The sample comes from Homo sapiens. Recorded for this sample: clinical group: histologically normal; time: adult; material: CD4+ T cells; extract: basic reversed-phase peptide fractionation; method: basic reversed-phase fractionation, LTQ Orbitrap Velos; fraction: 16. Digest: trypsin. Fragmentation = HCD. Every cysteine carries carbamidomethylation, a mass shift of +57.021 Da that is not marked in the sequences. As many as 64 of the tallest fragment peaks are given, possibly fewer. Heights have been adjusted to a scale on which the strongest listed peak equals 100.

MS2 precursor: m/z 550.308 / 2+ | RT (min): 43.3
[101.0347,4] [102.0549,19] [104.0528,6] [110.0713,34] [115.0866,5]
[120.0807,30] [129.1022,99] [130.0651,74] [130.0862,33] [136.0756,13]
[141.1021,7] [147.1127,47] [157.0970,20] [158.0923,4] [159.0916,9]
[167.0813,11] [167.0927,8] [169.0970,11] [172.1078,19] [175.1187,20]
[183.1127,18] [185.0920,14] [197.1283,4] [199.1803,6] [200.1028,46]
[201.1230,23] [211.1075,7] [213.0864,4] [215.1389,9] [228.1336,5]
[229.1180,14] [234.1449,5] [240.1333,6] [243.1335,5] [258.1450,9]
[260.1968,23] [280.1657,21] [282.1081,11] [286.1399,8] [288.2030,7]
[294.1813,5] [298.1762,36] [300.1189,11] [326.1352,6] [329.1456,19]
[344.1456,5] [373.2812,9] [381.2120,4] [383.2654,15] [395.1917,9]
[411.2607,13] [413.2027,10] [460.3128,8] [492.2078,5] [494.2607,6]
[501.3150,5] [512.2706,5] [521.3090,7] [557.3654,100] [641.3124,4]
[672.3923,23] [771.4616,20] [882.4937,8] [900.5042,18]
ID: [Carbamyl]-GVEVDPSLIK 99%
Modifications: carbamylation on the N-terminus
Chemical formula: C48H82N12O17
Matched intensity: 57%
Protein's organism: Homo sapiens
Observed mass: 1098.601 Da
Stretches of unproven order: none
Fragment ions: 101.0347: b1, 102.0549: Imm-E, 129.1022: y1-H2O, 130.0862: y1-NH3, 147.1127: y1, 172.1078: a2, 200.1028: b2, 260.1968: y2, 280.1657: PSL-H2O internal, 282.1081: DPS-H2O internal, 298.1762: PSL internal, 300.1189: DPS internal, 326.1352: EVD-H2O internal, 329.1456: b3, 344.1456: EVD internal, 373.2812: y3, 411.2607: PSLI internal, 413.2027: DPSL internal, 460.3128: y4, 557.3654: y5, 672.3923: y6, 771.4616: y7, 882.4937: y8-H2O, 900.5042: y8